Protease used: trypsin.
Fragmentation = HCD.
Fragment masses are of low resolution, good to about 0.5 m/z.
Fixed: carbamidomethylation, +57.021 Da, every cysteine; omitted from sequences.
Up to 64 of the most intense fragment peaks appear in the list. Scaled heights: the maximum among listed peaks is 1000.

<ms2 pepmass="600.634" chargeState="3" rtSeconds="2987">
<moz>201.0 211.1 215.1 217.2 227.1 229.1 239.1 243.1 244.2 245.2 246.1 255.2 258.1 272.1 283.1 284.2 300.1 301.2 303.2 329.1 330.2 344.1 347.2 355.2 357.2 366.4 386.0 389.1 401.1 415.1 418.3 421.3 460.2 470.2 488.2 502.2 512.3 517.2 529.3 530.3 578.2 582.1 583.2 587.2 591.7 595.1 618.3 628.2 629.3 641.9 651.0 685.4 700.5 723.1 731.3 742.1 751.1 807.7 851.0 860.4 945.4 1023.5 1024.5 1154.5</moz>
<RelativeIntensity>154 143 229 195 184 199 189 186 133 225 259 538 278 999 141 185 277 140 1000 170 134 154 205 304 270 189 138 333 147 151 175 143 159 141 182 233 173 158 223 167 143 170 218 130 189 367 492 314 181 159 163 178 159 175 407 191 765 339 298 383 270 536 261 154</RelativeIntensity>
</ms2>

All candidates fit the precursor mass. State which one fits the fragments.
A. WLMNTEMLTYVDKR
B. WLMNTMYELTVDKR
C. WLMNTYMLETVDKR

B fits best. The number of matched b and y ions is 10 for A, 16 for B and 12 for C.

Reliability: 99%
Fragment assignments: {"303.2": "y2", "272.1": "a2", "751.1": "y12^2", "1023.5": "y8", "618.3": "y5", "731.3": "y6", "860.4": "y7", "807.7": "y13^2", "389.1": "b6^2", "628.2": "y10^2 or b5-H2O", "300.1": "b2", "1024.5": "y8 13C", "366.4": "y6^2", "591.7": "b9^2", "685.4": "y11^2", "418.3": "y3", "512.3": "y8^2", "517.2": "y4", "1154.5": "y9", "401.1": "y3-NH3", "578.2": "y9^2"}